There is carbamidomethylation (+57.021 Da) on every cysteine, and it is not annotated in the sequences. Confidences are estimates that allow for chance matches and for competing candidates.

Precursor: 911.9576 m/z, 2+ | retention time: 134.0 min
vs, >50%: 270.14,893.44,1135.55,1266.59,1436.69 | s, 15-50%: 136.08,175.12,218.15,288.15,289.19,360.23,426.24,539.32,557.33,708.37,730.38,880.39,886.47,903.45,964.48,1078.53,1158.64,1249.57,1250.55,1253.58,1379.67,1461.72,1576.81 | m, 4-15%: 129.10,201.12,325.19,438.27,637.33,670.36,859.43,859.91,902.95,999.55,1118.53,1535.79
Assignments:
  218.15 y2
  289.19 y3
  360.23 y4
  637.33 y6
  708.37 y7
  893.44 y9
  964.48 y10
  1078.53 y11
  1135.55 y12
  1266.59 y13
  1379.67 y14
  1436.69 y15
  288.15 b3
  557.33 b6
  859.43 b9
  129.10 y1-H2O
  201.12 y2-NH3
  1118.53 y12-NH3
  1249.57 y13-NH3
  270.14 b3-H2O
  426.24 b5-H2O
  539.32 b6-H2O
  670.36 b7-H2O
  902.95 precursor-H2O^2
  903.45 precursor-NH3^2
  136.08 immonium Y
Top candidate: TSVVGLMGNAGQANYAAAK [very strong]
Modified residues: none
Monoisotopic mass: 1821.9043 Da
Matched intensity: 73%
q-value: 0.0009
Measured neutral mass: 1821.901 Da
Residues the ladder does not order: T1-V3, G11-Q12, N14-Y15, A18-K19

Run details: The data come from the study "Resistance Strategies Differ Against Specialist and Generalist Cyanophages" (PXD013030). Experimental condition: organism: Synechococcus; treatment: cyanophage infection. The enzyme used for digestion was trypsin. Instrument and fragmentation method: Q Exactive, HCD.